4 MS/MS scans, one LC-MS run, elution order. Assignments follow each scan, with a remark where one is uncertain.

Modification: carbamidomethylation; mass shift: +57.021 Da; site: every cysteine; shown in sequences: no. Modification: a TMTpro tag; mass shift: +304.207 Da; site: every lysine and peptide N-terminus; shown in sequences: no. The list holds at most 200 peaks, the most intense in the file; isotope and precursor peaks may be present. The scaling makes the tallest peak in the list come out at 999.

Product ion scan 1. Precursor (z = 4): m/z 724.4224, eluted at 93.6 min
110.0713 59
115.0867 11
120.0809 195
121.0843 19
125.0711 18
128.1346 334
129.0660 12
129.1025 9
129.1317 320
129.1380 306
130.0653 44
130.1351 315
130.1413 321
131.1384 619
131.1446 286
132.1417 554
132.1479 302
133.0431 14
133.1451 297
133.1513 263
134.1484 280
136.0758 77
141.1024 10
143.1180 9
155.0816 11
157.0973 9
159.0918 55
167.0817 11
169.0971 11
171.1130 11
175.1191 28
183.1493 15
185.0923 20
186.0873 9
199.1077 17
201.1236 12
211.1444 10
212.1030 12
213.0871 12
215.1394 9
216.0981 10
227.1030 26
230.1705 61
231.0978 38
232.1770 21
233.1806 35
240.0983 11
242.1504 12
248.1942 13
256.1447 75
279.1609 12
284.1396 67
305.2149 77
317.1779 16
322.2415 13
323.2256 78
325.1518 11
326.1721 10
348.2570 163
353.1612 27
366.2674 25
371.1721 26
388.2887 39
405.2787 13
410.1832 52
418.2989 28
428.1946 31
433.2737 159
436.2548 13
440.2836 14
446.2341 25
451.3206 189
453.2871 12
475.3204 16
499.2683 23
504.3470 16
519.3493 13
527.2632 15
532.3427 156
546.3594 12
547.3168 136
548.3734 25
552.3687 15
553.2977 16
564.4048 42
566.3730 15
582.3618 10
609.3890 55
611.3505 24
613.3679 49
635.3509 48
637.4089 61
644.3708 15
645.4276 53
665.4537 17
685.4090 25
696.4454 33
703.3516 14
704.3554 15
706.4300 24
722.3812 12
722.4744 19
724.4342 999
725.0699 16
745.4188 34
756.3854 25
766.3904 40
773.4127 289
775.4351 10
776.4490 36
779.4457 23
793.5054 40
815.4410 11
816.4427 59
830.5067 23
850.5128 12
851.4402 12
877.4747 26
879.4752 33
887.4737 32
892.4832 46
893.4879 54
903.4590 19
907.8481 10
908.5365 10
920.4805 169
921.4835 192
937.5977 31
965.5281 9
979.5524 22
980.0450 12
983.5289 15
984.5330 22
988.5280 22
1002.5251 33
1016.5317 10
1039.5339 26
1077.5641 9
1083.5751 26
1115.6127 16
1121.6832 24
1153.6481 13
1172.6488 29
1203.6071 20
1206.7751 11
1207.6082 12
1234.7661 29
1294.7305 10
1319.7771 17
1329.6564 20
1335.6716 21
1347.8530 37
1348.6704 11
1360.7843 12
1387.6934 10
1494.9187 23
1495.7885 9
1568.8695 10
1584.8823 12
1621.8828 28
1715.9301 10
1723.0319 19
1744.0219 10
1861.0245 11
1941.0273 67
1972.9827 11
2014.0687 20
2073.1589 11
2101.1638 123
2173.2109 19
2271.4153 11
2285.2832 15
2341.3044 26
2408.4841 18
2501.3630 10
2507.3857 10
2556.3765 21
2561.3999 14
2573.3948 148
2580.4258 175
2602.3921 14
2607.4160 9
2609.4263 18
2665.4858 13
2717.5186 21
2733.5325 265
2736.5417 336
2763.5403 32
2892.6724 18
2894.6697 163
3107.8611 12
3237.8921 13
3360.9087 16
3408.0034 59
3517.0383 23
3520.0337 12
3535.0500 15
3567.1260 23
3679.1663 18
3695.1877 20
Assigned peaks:
  120.0809 immonium F
  121.0843 immonium F M+1
  128.1346 tag reporter
  129.1317 tag reporter
  129.1380 tag reporter
  130.1351 tag reporter
  130.1413 tag reporter
  131.1384 tag reporter
  131.1446 tag reporter
  132.1417 tag reporter
  132.1479 tag reporter
  133.1451 tag reporter
  133.1513 tag reporter
  134.1484 tag reporter
  305.2149 intact tag
  451.3206 y1
  552.3687 y2
  609.3890 y3
  722.4744 y4
  793.5054 y5
  908.5365 y6
  937.5977 b3
  979.5524 y15++
  1121.6832 b5
  1172.6488 y8
  1206.7751 a6
  1234.7661 b6
  1347.8530 b7
  1494.9187 b8
  1723.0319 b10
  1861.0245 y14
  2173.2109 b14
  2894.6697 precursor
Peptide: EKAPSIIFIDELDAIGTK + a sodium ion in place of a proton (+21.982 Da) (site open) (confidence 40%) / another sequence or form (confidence 60%)

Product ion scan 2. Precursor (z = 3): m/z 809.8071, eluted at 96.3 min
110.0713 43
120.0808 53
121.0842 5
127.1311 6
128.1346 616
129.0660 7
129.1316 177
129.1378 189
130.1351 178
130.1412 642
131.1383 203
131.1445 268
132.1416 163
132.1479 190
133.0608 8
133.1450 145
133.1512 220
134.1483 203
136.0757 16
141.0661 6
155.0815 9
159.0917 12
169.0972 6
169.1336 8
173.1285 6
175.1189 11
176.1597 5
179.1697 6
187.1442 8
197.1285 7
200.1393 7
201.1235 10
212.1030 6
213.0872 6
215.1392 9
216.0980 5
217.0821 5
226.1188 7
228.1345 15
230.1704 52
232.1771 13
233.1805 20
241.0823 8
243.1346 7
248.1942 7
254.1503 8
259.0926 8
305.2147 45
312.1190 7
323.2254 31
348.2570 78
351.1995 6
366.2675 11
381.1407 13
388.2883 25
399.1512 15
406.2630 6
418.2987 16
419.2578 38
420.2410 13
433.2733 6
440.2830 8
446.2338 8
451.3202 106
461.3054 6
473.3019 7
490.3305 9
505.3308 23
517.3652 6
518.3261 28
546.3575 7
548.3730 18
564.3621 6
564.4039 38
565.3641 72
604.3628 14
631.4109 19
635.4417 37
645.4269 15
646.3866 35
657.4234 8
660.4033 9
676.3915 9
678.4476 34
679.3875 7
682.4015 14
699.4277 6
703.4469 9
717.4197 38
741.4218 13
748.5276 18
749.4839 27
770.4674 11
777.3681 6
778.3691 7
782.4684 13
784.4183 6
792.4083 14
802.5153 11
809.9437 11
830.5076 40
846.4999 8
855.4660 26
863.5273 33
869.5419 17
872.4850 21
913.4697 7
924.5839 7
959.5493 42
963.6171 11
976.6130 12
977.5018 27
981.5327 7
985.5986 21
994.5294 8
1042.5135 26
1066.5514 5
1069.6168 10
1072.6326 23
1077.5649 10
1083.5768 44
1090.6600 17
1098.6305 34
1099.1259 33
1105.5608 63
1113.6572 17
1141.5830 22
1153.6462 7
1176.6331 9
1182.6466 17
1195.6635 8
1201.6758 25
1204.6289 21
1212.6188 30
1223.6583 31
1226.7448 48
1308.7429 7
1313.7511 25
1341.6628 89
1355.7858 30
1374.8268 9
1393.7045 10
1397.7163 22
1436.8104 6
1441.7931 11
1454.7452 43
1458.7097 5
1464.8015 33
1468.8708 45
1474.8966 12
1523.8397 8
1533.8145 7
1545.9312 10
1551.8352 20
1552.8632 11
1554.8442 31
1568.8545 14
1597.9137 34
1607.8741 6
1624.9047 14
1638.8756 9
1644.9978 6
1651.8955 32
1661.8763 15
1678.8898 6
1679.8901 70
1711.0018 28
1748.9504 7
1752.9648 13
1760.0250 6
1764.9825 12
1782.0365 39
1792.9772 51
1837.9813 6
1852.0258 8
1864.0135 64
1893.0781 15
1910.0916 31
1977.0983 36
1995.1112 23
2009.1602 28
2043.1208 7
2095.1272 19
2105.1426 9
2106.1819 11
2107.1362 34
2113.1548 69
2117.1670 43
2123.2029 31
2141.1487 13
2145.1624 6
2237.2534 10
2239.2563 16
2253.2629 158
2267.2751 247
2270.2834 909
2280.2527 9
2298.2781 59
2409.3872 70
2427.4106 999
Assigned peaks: no assignments
Peptide: unknown

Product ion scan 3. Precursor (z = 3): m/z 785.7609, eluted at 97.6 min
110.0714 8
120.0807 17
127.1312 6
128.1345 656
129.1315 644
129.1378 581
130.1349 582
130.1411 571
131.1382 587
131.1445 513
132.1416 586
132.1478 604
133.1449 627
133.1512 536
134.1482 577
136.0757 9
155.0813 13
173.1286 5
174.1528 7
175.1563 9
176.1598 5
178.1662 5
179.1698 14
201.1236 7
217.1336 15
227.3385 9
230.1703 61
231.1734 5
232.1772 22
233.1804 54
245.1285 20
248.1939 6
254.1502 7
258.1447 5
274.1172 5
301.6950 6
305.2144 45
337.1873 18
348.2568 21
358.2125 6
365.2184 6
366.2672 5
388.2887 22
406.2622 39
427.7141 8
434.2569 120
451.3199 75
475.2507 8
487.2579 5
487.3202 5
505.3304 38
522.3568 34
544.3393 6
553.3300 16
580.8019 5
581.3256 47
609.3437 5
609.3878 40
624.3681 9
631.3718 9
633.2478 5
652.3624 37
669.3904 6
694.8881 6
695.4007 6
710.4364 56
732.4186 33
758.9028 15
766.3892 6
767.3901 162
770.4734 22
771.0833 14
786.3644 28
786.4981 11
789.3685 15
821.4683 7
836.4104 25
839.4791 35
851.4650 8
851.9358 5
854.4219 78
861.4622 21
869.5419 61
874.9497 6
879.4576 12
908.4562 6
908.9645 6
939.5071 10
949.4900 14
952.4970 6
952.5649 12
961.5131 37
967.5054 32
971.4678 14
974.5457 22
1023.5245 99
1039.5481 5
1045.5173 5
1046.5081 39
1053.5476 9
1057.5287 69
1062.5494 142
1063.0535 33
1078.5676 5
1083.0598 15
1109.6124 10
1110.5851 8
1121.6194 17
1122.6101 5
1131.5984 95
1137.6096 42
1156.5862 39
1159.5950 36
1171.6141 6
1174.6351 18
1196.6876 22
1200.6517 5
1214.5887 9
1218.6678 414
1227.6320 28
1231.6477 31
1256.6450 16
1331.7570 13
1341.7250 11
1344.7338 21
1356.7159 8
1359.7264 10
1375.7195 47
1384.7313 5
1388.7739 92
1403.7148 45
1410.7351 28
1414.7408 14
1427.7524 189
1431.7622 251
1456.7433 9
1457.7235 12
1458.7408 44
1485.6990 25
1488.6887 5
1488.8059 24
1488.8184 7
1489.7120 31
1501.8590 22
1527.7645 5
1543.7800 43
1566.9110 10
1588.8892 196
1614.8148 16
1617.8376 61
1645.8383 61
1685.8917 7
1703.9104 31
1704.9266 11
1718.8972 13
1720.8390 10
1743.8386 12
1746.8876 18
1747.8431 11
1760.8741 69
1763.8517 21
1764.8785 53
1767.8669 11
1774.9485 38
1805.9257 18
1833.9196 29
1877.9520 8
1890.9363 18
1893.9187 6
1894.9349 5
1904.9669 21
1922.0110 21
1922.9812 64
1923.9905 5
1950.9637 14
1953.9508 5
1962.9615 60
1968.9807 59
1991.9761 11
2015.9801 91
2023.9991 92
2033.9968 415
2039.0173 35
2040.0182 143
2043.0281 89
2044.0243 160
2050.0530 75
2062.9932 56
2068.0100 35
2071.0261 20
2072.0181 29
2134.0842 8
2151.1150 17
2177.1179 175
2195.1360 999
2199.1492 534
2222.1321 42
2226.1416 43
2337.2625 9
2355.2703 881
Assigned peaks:
  120.0807 immonium F
  127.1312 tag reporter
  128.1345 tag reporter
  129.1315 tag reporter
  129.1378 tag reporter
  130.1349 tag reporter
  130.1411 tag reporter
  131.1382 tag reporter
  131.1445 tag reporter
  132.1416 tag reporter
  132.1478 tag reporter
  133.1449 tag reporter
  133.1512 tag reporter
  134.1482 tag reporter
  258.1447 int(SLG)
  305.2144 intact tag
  358.2125 int(IPF)
  406.2622 a1
  434.2569 b1
  451.3199 y1
  505.3304 y2-NH3
  522.3568 y2
  553.3300 a2
  581.3256 b2
  609.3878 y3
  624.3681 a3
  652.3624 b3
  694.8881 y10++
  710.4364 y4
  767.3901 b4
  836.4104 b5-H2O
  854.4219 b5
  861.4622 y5
  939.5071 a6
  949.4900 b6-H2O
  961.5131 y15++
  967.5054 b6
  974.5457 y6
  1109.6124 a8
  1121.6194 y7
  1137.6096 b8
  1200.6517 y8-H2O
  1218.6678 y8
  1331.7570 y9
  1388.7739 y10
  1501.8590 y11
  1588.8892 y12
  1617.8376 a12
  1645.8383 b12
  1685.8917 y13-H2O
  1703.9104 y13
  1704.9266 y13 M+1
  1718.8972 a13
  1746.8876 b13
  1774.9485 y14
  1805.9257 a14
  1833.9196 b14
  1904.9669 b15
  1922.0110 y15
  2355.2703 precursor
Peptide: EFADSLGIPFLETSAK, carrying a sodium ion in place of a proton (+21.982 Da) at an undetermined site (confidence 90%)

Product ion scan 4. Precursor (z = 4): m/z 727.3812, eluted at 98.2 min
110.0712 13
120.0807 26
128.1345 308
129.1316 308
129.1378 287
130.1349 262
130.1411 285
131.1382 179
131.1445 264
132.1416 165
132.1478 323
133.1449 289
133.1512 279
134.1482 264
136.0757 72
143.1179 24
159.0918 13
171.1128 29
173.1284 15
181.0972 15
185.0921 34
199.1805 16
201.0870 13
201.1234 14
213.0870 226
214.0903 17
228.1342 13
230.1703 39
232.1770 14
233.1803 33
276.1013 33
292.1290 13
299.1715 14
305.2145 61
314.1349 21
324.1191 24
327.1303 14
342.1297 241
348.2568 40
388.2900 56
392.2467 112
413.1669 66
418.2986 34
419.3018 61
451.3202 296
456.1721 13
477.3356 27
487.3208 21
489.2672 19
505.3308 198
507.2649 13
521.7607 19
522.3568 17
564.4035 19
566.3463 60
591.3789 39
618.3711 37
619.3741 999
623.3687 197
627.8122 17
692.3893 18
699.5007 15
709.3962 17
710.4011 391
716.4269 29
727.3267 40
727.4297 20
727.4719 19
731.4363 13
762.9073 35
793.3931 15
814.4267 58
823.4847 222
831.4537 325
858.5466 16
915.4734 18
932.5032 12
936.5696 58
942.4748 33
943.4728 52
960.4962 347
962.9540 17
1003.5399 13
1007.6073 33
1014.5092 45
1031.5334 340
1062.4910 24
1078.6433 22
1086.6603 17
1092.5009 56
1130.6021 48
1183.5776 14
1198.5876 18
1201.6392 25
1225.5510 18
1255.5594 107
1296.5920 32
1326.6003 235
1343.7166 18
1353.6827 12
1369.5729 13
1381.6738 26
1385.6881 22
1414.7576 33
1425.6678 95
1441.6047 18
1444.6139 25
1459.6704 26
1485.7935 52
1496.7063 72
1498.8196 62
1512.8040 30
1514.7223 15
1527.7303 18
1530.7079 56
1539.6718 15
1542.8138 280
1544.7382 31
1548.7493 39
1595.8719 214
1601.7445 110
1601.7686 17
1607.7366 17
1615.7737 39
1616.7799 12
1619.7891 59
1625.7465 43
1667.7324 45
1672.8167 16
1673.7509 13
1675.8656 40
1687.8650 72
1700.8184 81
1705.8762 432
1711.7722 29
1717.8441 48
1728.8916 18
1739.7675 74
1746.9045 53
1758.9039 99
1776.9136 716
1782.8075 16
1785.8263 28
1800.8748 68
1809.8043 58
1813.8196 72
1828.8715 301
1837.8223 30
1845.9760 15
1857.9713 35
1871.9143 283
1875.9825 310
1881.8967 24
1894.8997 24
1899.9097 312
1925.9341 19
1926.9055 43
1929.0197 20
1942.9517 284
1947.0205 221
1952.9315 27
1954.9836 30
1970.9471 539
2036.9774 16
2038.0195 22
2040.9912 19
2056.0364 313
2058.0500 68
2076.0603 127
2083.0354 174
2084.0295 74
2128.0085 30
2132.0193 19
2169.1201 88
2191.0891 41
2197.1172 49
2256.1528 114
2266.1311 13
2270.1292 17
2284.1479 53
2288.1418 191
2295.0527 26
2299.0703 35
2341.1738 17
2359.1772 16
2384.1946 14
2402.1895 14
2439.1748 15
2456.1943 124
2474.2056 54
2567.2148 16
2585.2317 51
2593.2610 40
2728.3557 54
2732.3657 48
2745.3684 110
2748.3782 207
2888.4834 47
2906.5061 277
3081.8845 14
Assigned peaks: no assignments
Peptide: no confident match

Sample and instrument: The sample was obtained from Rattus norvegicus. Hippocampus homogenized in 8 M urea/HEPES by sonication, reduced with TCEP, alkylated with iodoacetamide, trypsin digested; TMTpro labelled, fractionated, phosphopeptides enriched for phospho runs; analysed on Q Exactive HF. The sample: material: hippocampus; time: aged (70 weeks old at start); tmt mix: ethanol gavage and water gavage rats; fraction: 6. Enzymatic digestion was performed using trypsin. The peptides were measured on Q Exactive HF.